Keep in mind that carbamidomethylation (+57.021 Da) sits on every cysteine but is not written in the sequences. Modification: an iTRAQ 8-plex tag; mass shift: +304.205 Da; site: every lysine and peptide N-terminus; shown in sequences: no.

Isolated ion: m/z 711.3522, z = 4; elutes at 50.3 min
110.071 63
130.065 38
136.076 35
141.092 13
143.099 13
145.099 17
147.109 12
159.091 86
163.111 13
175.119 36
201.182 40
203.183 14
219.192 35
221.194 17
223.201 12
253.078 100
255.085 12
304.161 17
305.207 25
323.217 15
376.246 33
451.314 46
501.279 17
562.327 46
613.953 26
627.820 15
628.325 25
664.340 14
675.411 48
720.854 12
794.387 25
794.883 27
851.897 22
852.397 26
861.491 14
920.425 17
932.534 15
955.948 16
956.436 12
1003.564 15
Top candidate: AWIWAAHDFADEEMKEER
Chance of being right: 0.99
Formula: C114[13C]14H188N32[15N]2O37S
Monoisotopic mass: 2841.4006 Da
Precursor error: -7.3 ppm
Explained intensity: 54%
Cleavages seen: 12 of 17
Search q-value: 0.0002
Fragment ions: y_1 = 175.119, y_2 = 304.161, y_7^2 = 627.820, y_9^2 = 720.854, y_10^2 = 794.387, y_11^2 = 851.897, y_12^2 = 920.425, y_12^3 = 613.953, y_13^2 = 955.948, b_1 = 376.246, b_2 = 562.327, b_3 = 675.411, b_4 = 861.491, b_5 = 932.534, b_6 = 1003.564, b_8^2 = 628.325, b_11^2 = 794.883, Imm-H = 110.071, Imm-W = 159.091, y_11^2 M+1 = 852.397

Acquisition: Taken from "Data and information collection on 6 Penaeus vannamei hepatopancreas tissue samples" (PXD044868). Derived from Penaeus vannamei. Recorded for this sample: material: hepatopancreas; treatment: white spot syndrome virus infection; time: 12 h post infection. The protease here was trypsin. The spectra were recorded on Q Exactive HF.